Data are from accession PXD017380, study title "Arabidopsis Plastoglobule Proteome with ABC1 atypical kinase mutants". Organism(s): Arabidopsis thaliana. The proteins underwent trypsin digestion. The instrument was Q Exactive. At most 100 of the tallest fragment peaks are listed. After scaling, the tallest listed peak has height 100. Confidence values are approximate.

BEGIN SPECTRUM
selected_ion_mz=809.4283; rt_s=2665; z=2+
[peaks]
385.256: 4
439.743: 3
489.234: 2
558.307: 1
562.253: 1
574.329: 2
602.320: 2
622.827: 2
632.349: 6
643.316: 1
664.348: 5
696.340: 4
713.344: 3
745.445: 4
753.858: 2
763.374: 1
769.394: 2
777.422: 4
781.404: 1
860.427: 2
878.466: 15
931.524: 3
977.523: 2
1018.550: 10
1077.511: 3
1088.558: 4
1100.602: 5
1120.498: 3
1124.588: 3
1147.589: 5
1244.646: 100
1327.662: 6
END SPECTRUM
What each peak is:
y3 +PLR	385.256
y5 +GW(kyn)	632.349
y6 +I	745.445
y7 +W	931.524
y8 +S	1018.550
y9 +E	1147.589
y10 +P	1244.646
y10++	622.827
y11++ +M(ox)	696.340
y4-NH3	558.307
y11-CH4SO++	664.348
Suggested sequence: ILM(ox)PESWIGW(kyn)PLR
How sure: strong, 90%
Alternatives: none in contention
PTMs: oxidation on M3 and oxidation to kynurenine on W10
Cleavages seen: 8 of 12
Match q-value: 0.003
From protein: NAD(P)H-quinone oxidoreductase subunit J, chloroplastic (ndhJ, P56754)
Location: 131-143
Order not fixed by the main ion series: G9-W10, P11-R13